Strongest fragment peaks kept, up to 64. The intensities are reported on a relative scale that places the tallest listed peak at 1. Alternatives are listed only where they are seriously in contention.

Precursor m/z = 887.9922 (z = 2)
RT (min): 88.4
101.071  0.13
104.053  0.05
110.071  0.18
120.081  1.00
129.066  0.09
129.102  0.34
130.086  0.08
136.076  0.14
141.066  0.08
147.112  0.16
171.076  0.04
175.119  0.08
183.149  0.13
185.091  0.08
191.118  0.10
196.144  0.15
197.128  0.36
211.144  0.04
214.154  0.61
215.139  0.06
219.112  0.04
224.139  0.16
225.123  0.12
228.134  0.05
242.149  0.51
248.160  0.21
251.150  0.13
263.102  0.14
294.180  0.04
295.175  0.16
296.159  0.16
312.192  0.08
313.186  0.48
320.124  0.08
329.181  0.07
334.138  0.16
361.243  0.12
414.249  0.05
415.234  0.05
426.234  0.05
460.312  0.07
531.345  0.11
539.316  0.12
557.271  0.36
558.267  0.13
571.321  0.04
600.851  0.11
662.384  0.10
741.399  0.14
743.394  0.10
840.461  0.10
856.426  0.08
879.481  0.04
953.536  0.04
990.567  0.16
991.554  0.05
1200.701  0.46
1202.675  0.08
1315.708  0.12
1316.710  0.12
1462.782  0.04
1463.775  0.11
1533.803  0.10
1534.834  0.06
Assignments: F immonium at 120.081; a2 at 214.154; b2 at 242.149; b3 at 313.186; y11 at 1200.701; b5-H2O at 557.271; int. LT-H2O at 197.128; y1-H2O at 129.102; y2 at 248.160; y9 at 990.567; b3-NH3 at 296.159; b3-H2O at 295.175; b2-H2O at 224.139; y1 at 147.112; int. AFD at 334.138; int. FD at 263.102; int. PL-CO at 183.149; a1 at 101.071; y3 at 361.243; y12 13C at 1316.710; b2-NH3 at 225.123; y12 at 1315.708; int. PLTNL at 539.316; y11++ at 600.851; y5 at 531.345; y6 at 662.384; int. AF-CO at 191.118; int. PLT at 312.192; y1-NH3 at 130.086; int. LTN at 329.181; y4 at 460.312; int. LT at 215.139; int. LMAV at 415.234; int. NL at 228.134; M immonium at 104.053; int. PLTN at 426.234; y13 at 1462.782; int. PLT-H2O at 294.180; int. AF at 219.112; int. PL at 211.144; prec-NH3++ at 879.481
Rank 1: QLAFDPLTNLMAVITK [confident, 99%]
Theoretical neutral mass: 1773.9699 Da | Intensity explained: 78% | Backbone bonds with an ion: 11 of 15

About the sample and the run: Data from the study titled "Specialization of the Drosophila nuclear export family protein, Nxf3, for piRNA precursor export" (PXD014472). The origin of the sample is Drosophila melanogaster. Sample conditions: strain: w1118; material: ovary; genotype: wild type (control); time: 3-5 days old; treatment: Nxf3 immunoprecipitation; extract: anti-Nxf3 immunoprecipitate, on-bead trypsin digest. Digested with trypsin. Spectra were recorded on Q Exactive HF using HCD fragmentation.